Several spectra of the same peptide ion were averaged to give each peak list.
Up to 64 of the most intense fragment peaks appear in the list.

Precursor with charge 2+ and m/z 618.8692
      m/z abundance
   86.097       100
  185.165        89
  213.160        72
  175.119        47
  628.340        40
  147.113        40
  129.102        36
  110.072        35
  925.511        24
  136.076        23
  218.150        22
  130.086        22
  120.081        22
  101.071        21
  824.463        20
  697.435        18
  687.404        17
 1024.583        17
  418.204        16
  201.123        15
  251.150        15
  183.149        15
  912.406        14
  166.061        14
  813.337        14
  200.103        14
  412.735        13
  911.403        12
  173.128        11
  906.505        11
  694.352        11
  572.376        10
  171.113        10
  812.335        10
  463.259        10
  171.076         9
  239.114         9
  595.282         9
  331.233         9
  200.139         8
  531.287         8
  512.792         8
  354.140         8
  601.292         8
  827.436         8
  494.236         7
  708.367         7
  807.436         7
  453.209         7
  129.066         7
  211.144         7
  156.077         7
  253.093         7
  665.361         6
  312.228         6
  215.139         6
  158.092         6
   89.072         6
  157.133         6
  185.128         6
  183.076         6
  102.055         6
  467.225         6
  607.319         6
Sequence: LVVTHDLQLAK
Est. probability: 99%
Elemental formula: C56H97N15O16 | Share of listed intensity explained: 62% | Bond coverage: 8 of 10 | Species: Escherichia coli
Peaks accounted for: immonium L/I at 86.097 | immonium Q at 101.071 | immonium H at 110.072 | y1-H2O at 129.102 | y1-NH3 at 130.086 | y1 at 147.113 | internal LA-CO at 157.133 | internal LA at 185.128 | a2 at 185.165 | y2-H2O at 200.139 | y2-NH3 at 201.123 | b2 at 213.160 | y2 at 218.150 | internal TH at 239.114 | internal HD at 253.093 | b3 at 312.228 | y3 at 331.233 | internal THD at 354.140 | y7^2 at 412.735 | internal VTHD at 453.209 | y8^2 at 463.259 | internal THDL at 467.225 | internal HDLQ at 494.236 | y9^2 at 512.792 | y5 at 572.376 | b6 at 665.361 | y6 at 687.404 | y7-NH3 at 807.436 | y7 at 824.463 | b8 at 906.505 | y8 at 925.511 | y9 at 1024.583

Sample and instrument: The sample comes from Escherichia coli. The fragmentation method was HCD.